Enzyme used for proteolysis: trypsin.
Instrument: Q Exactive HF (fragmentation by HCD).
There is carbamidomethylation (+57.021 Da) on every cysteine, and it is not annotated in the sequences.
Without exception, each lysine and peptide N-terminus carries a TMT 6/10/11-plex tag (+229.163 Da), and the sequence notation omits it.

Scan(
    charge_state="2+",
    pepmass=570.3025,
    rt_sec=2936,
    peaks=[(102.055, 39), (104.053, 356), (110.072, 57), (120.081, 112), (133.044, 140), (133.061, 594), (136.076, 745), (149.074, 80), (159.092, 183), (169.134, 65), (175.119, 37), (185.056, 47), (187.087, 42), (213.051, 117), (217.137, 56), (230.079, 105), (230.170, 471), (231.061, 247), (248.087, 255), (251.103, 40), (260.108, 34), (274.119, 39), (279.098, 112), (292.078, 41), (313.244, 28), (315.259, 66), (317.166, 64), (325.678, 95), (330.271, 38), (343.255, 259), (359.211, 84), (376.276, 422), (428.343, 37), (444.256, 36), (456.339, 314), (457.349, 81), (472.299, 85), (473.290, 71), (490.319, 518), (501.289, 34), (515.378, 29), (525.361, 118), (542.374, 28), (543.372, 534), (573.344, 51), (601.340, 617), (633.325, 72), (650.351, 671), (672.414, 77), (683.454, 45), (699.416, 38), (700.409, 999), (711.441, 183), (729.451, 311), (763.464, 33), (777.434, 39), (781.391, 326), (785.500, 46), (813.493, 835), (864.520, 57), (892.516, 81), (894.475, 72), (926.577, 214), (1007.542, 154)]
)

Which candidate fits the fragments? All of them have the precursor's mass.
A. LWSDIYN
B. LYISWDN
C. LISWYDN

C, peptide LISWYDN.

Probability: 99%
Annotation: 133.061 y1 | 136.076 Imm-Y | 159.092 Imm-W | 230.079 y2-H2O | 230.170 intact tag | 231.061 y2-NH3 | 248.087 y2 | 315.259 a1 | 343.255 b1 | 428.343 a2 | 456.339 b2 | 515.378 a3 | 525.361 b3-H2O | 543.372 b3 | 711.441 b4-H2O | 729.451 b4 | 864.520 a5 | 892.516 b5 | 1007.542 b6